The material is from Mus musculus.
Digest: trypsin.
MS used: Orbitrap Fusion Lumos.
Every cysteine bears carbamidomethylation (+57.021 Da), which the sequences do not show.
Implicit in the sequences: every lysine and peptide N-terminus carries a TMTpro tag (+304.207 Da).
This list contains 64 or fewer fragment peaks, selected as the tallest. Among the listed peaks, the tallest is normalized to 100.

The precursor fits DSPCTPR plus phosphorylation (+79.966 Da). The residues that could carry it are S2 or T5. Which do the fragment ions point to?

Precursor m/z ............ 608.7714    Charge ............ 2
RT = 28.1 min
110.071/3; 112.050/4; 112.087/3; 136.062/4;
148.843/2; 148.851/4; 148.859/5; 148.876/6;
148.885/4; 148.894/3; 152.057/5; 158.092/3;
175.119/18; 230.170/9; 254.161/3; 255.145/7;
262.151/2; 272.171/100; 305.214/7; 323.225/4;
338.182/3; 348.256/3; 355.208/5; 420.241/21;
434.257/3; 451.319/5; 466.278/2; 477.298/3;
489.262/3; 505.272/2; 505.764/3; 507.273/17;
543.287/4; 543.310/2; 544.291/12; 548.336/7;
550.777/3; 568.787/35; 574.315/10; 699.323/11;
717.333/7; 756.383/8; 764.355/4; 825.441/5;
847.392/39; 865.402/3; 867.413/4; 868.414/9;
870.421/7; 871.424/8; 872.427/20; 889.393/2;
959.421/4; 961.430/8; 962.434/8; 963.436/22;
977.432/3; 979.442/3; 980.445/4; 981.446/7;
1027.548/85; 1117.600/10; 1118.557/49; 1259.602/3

Take b2+ at 507.273 and b4+ at 764.355: this evidence fits T5 and not S2. The modification is placed on T5, which gives DSPCT(+79.97)PR.

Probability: 99%
Peak assignments: y2+ = 272.171 | b5-H3PO4+ = 847.392 | b1+ = 420.241 | y1+ = 175.119 | b2+ = 507.273 | y6-H3PO4+ = 699.323 | tag ion = 305.214 | y2-NH3+ = 255.145 | y3-H3PO4+ = 355.208 | b4+ = 764.355 | y1-NH3+ = 158.092 | R-NH3 immonium = 112.087 | b2-H2O+ = 489.262 | y2-H2O+ = 254.161